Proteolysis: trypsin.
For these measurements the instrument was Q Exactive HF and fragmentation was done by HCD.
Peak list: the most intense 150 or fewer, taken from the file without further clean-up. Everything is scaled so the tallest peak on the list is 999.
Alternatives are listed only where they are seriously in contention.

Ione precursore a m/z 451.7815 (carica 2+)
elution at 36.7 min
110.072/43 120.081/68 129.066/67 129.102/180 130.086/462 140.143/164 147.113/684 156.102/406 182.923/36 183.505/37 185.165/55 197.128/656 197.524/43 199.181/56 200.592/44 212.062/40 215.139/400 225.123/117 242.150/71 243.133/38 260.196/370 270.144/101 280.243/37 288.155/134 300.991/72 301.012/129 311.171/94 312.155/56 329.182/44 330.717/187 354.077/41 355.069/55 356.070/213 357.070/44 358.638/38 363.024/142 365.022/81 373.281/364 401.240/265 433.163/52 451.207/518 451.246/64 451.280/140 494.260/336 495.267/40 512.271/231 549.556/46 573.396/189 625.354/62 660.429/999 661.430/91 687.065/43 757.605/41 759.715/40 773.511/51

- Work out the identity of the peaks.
  129.102: y1-H2O
130.086: y1-NH3
147.113: y1
215.139: a2
225.123: b2-H2O
243.133: b2
260.196: y2
270.144: internal SK(lac)-H2O
288.155: internal SK(lac)
312.155: b3-H2O
330.717: y5(2+)
373.281: y3
401.240: internal LSK(lac)
512.271: b4-H2O
573.396: y4
625.354: b5-H2O
660.429: y5
661.430: y5 M+1
773.511: y6

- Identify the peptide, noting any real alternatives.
  ELSK(lac)LIK
P(correct): 0.90
Also possible: nothing close